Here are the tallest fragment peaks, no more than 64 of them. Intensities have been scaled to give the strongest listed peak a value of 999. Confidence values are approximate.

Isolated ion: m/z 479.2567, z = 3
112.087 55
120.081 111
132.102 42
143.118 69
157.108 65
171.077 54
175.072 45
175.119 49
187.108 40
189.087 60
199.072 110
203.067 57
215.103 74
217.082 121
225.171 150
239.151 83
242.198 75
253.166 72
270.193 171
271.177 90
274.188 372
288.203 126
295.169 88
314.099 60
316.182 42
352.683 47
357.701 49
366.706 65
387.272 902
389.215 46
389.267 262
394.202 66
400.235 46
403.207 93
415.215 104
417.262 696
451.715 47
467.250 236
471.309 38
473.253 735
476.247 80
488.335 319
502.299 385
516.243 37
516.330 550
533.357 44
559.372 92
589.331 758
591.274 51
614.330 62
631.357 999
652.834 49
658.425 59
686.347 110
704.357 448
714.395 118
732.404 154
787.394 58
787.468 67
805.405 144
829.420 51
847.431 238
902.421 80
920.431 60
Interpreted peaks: 132.102 = y1+, 288.203 = y2+, 387.272 = y3+, 502.299 = y4+, 589.331 = y5+, 295.169 = y5++, 704.357 = y6+, 352.683 = y6++, 805.405 = y7+, 403.207 = y7++, 920.431 = y8+, 270.193 = b2+, 417.262 = b3+, 516.330 = b4+, 631.357 = b5+, 316.182 = b5++, 732.404 = b6+, 366.706 = b6++, 847.431 = b7+, 652.834 = b11++, 271.177 = y2-NH3+, 686.347 = y6-H2O+, 787.394 = y7-H2O+, 394.202 = y7-H2O++, 902.421 = y8-H2O+, 451.715 = y8-H2O++, 253.166 = b2-NH3+, 400.235 = b3-NH3+, 614.330 = b5-NH3+, 714.395 = b6-H2O+, 357.701 = b6-H2O++, 829.420 = b7-H2O+, 415.215 = b7-H2O++, 516.243 = b9-H2O++, 242.198 = a2+, 389.267 = a3+, 488.335 = a4+, 473.253 = prec-H2O+++, 175.072 = internal-DS-CO, 187.108 = internal-VD-CO, 189.087 = internal-DT-CO, 199.072 = internal-DT-H2O, 203.067 = internal-DS, 215.103 = internal-VD, 217.082 = internal-DT, 112.087 = immonium R-NH3, 120.081 = immonium F
Suggested sequence: RLFVDTDSDVRL
Est. probability: 99%
Alternative assignments: none
Modified residues: none; Error: +1.1 ppm; Intensity explained: 85%; Backbone bonds with an ion: 10 of 11; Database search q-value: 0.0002; Precursor neutral mass: 1434.748 Da; Order not shown by the fragments: R1-L2

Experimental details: The sample was prepared from Homo sapiens. Conditions of this sample: run type: fraction series; strain: SK-N-MC expressing HLA-A*02:01; material: cells; health: Ewing sarcoma; treatment: interferon gamma; dose: 100 IU/mL; time: 24 h; extract: HLA class I peptides (bb7.2 immunoprecipitation); fraction: 3. The workflow contained no protease digestion step. Fragment spectra were generated by HCD and measured on Orbitrap Fusion.